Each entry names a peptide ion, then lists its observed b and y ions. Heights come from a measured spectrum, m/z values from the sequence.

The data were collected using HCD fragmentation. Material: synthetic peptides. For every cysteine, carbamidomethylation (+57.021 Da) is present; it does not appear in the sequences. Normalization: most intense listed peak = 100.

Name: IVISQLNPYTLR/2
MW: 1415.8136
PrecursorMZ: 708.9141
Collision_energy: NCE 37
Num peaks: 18
175.119 21 y1
213.160 100 b2
288.203 7 y2
326.244 8 b3
382.208 1 y6++
389.251 8 y3
413.276 3 b4
502.780 1 y8++
541.334 3 b5
552.314 4 y4
649.367 60 y5
654.419 1 b6
763.410 42 y6
876.494 34 y7
1004.552 15 y8
1091.584 53 y9
1204.668 33 y10
1303.737 2 y11

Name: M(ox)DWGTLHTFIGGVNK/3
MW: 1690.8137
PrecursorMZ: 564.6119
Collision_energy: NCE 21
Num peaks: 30
147.113 2 y1
237.637 1 y5++
261.156 4 y2
263.070 31 b2
294.179 2 y6++
360.224 1 y3
417.246 2 y4
418.237 2 y8++
429.184 14 b7++
449.149 23 b3
474.267 23 y5
479.708 11 b8++
486.767 9 y9++
506.170 2 b4
587.351 16 y6
593.833 11 y11++
607.218 1 b5
609.784 6 b10++
622.343 100 y12++
638.295 2 b11++
666.806 3 b12++
715.383 78 y13++
720.302 2 b6
734.420 11 y7
772.896 26 y14++
835.467 12 y8
857.361 2 b7
972.526 1 y9
1105.477 1 b9
1218.561 1 b10

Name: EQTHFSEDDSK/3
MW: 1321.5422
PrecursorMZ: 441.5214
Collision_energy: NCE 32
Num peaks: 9
147.113 76 y1
175.090 4 y3++
234.145 100 y2
349.172 35 y3
464.199 36 y4
482.704 10 y8++
593.241 11 y5
680.273 24 y6
827.342 28 y7